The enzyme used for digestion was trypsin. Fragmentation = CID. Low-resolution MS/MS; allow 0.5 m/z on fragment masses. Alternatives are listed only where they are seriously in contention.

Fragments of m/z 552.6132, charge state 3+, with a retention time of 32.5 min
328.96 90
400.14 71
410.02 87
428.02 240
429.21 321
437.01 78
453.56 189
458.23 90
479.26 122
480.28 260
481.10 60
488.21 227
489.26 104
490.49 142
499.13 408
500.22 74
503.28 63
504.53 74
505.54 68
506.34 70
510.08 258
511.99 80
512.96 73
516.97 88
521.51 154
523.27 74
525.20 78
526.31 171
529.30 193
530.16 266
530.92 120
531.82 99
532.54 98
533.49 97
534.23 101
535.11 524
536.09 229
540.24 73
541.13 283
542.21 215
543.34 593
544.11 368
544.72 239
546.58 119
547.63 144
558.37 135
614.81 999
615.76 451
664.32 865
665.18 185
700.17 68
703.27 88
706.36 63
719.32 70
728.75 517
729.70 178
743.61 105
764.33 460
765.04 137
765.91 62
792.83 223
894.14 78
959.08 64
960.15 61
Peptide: AGAEVIGVSGDTVESHK
Estimated confidence: firm
Formula: C69H114N20O27 | Precursor error: +0.9 ppm | Explained intensity: 38% | Cleavages seen: 10 of 16 | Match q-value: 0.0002 | Precursor neutral mass: 1654.818 Da | Residues whose order the peaks leave open: G10-D11, T12-K17
What each peak is:
328.96 90 b4
400.14 71 n/a
410.02 87 n/a
428.02 240 n/a
429.21 321 n/a
437.01 78 y8++
453.56 189 n/a
458.23 90 n/a
479.26 122 n/a
480.28 260 y9++
481.10 60 n/a
488.21 227 n/a
489.26 104 n/a
490.49 142 n/a
499.13 408 n/a
500.22 74 n/a
503.28 63 n/a
504.53 74 n/a
505.54 68 n/a
506.34 70 n/a
510.08 258 y15+++
511.99 80 n/a
512.96 73 n/a
516.97 88 n/a
521.51 154 n/a
523.27 74 n/a
525.20 78 n/a
526.31 171 n/a
529.30 193 b12++ or y16+++
530.16 266 y10++
530.92 120 n/a
531.82 99 n/a
532.54 98 n/a
533.49 97 n/a
534.23 101 n/a
535.11 524 n/a
536.09 229 n/a
540.24 73 n/a
541.13 283 b6
542.21 215 n/a
543.34 593 n/a
544.11 368 n/a
544.72 239 n/a
546.58 119 n/a
547.63 144 n/a
558.37 135 y11++
614.81 999 y12++
615.76 451 n/a
664.32 865 y13++
665.18 185 n/a
700.17 68 y6
703.27 88 n/a
706.36 63 n/a
719.32 70 n/a
728.75 517 y14++
729.70 178 n/a
743.61 105 n/a
764.33 460 y15++
765.04 137 n/a
765.91 62 n/a
792.83 223 y16++
894.14 78 n/a
959.08 64 n/a
960.15 61 n/a